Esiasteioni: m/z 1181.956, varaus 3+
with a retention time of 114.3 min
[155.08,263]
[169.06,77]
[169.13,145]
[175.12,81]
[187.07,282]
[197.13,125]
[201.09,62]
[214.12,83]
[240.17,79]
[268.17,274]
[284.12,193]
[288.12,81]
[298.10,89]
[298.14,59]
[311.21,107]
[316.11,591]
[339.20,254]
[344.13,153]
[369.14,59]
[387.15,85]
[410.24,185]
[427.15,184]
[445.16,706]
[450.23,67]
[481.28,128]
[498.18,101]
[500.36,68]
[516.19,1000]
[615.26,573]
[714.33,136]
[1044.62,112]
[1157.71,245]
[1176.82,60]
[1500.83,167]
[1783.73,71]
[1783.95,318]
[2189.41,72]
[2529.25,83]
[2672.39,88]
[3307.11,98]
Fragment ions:
mz,ion
175.12,y1
500.36,y4
1044.62,y9
1157.71,y10
1500.83,y13
1783.95,y16
187.07,b2
316.11,b3
445.16,b4
516.19,b5
615.26,b6
714.33,b7
169.06,b2-H2O
298.10,b3-H2O
427.15,b4-H2O
498.18,b5-H2O
288.12,a3
155.08,PG internal
169.13,PV-CO internal
197.13,PV internal
201.09,EA internal
214.12,AAA internal
268.17,PVA internal
284.12,PGE internal
298.14,AEP internal
339.20,PVAA internal
344.13,PMD internal
387.15,GEEA internal
410.24,PVAAA internal
481.28,PVAAAA internal
Likeliest peptide: (+42.01)-SGEEAVVVAEPVAAAAPGIPGEPMDIMTALQLVLR [probable]
PTMs: acetylation on the N-terminus; Molecular formula: C156H259N39O50S2; Theoretical neutral mass: 3542.8364 Da; Bonds covered: 12 of 34; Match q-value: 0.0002; Species: Pisum sativum; Precursor neutral mass: 3542.846 Da; Residues whose order the peaks leave open: S1-G2, V8-I19, P20-E22, P23-D25, M27-Q31, L32-L34

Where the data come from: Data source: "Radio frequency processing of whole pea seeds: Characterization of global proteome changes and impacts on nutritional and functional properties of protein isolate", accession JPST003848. Material from Lathyrus oleraceus subsp. oleraceus was analysed. Recorded for this sample: material: seed protein isolate. Cleaved with trypsin. The experiment used Q Exactive as its mass spectrometer.